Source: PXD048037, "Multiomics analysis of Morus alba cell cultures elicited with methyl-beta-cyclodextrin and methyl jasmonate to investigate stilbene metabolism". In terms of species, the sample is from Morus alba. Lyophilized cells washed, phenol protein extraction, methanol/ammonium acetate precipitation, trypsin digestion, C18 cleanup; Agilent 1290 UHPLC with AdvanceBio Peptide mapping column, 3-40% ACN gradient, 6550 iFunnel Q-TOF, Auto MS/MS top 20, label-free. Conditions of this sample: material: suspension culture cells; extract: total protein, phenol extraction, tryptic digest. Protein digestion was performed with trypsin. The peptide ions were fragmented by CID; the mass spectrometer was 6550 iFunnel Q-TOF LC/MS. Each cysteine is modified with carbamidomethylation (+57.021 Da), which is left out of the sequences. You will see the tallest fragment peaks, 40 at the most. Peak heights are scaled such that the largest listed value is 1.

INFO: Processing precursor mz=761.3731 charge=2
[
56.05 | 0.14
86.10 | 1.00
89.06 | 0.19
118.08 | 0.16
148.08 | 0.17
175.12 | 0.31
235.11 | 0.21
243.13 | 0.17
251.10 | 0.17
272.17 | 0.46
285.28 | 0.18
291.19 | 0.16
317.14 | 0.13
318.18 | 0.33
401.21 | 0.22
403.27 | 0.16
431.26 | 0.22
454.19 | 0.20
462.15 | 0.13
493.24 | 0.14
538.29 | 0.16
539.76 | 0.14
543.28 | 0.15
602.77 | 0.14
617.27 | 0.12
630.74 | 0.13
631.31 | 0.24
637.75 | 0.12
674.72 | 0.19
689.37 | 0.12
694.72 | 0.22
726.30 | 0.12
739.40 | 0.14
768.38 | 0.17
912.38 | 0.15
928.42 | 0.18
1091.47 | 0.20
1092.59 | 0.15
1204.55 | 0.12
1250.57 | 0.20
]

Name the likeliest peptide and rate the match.
FGILYCHMVEPR
Reliability: 0.99
Other possibilities: -

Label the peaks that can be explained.
86.10 = Imm-L/I, 175.12 = y1, 272.17 = y2, 318.18 = b3, 401.21 = y3, 431.26 = b4, 631.31 = y5, 768.38 = y6, 928.42 = y7, 1091.47 = y8, 1204.55 = y9, 1250.57 = b10

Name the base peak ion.
It is Imm-L/I at m/z 86.10: the immonium ion of leucine or isoleucine.